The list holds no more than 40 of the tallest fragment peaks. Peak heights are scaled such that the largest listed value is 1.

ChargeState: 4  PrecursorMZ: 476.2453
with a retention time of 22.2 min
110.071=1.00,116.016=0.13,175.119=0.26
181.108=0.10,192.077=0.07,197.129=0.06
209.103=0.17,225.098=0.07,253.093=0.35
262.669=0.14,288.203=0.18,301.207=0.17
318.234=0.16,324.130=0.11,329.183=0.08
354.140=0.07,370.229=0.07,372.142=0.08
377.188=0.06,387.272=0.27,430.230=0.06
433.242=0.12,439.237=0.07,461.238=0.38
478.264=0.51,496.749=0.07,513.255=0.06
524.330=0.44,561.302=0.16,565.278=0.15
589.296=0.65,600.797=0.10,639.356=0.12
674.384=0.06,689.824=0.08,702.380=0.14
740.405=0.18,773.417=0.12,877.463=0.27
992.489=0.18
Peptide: (tmt)-AC(cam)QIAHDHTDHVIR 99%
Elemental formula: C77[13C]4H129N26[15N]O24S
Mass error: -0.4 ppm
Intensity explained: 85%
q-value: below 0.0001
Source protein: Cytochrome P450 4B1 (Cyp4b1, Q64462)
Protein positions: 249-262
Protein's organism: Mus musculus
Precursor neutral mass: 1900.952 Da
Marked peaks:
110.071  Imm-H
175.119  y1
181.108  int. AH-CO
209.103  int. AH
225.098  int. HD-CO
253.093  int. HD
262.669  y4 2+
288.203  y2
301.207  b1
324.130  int. AHD
354.140  int. DHT
377.188  y9 3+
387.272  y3
430.230  y7-H2O 2+
433.242  a2
439.237  y7 2+
461.238  b2
496.749  y8 2+
513.255  b7 2+
524.330  y4
561.302  a3
565.278  y9 2+
589.296  b3
600.797  y10 2+
639.356  y5
674.384  a4
689.824  b10 2+
702.380  b4
740.405  y6
773.417  b5
877.463  y7
992.489  y8

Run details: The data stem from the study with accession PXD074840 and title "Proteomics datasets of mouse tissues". The sample derives from Mus musculus. The sample: strain: C57BL/6N; sex: male and female mixed in TMT set. The proteins underwent trypsin digestion. Mass spectrometer: Orbitrap Exploris 240. Fragmentation method: HCD.